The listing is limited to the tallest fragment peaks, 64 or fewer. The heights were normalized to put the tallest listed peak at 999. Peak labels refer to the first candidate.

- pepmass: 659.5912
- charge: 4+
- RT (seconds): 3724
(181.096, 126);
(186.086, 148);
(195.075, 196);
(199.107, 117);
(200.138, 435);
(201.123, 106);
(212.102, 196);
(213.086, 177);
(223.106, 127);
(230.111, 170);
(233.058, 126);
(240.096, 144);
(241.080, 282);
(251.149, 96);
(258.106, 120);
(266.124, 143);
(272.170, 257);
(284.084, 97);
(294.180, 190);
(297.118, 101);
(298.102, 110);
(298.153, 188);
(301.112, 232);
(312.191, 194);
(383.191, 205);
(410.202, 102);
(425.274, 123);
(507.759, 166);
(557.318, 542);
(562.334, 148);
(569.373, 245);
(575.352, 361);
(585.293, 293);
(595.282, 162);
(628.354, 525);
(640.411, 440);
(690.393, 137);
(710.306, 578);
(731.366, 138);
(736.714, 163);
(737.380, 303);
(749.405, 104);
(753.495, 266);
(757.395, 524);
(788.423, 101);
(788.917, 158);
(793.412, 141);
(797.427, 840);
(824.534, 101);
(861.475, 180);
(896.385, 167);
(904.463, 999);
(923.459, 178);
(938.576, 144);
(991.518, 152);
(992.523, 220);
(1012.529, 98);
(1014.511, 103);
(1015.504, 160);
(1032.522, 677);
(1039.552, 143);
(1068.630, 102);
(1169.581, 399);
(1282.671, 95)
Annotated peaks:
| m/z | ion |
|---|---|
| 557.318 | y(4) |
| 628.354 | y(5) |
| 757.395 | y(6) |
| 904.463 | y(7) |
| 1032.522 | y(8) |
| 1169.581 | y(9) |
| 585.293 | y(9)++ |
| 1282.671 | y(10) |
| 797.427 | y(13)++ |
| 861.475 | y(14)++ |
| 736.714 | y(18)+++ |
| 793.412 | y(20)+++ |
| 258.106 | b(2) |
| 1014.511 | y(8)-H2O |
| 1015.504 | y(8)-NH3 |
| 507.759 | y(8)-H2O++ |
| 788.423 | y(13)-H2O++ |
| 788.917 | y(13)-NH3++ |
| 240.096 | b(2)-H2O |
| 241.080 | b(2)-NH3 |
| 297.118 | b(3)-H2O |
| 298.102 | b(3)-NH3 |
| 410.202 | b(4)-H2O |
| 595.282 | b(6)-H2O |
| 710.306 | b(7)-H2O |
| 896.385 | b(8)-H2O |
| 230.111 | a(2) |
| 181.096 | int(PT-H2O) |
| 186.086 | int(GQ) |
| 199.107 | int(PT) |
| 251.149 | int(LH) |
| 266.124 | int(HQ) |
| 294.180 | int(PTL-H2O) |
| 301.112 | int(GQD) |
| 312.191 | int(PTL) |
| 425.274 | int(PTLL) |
| 562.334 | int(PTLLH) |
| 690.393 | int(PTLLHQ) |
Shortlist:
1) QEGLGQDWKPTLLHQFEAPVWR	99%
Mods: none
Elemental formula: C122H179N33O33
Monoisotopic mass: 2634.3343 Da
Explained intensity: 65%
Bonds covered: 11 of 21
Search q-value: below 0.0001
Protein: Uncharacterized protein (Sec13, B7FQT0)
Position in protein: 264-285
Order not fixed by the main ion series: Q1-E2, G3-L4, G5-W8, P10-L12, P19-R22

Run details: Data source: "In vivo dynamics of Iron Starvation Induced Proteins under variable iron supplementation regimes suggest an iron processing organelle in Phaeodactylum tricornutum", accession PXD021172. Derived from Phaeodactylum tricornutum. Conditions of this sample: material: cells. Proteolytic enzyme: trypsin. Instrument for these spectra: Q Exactive Plus.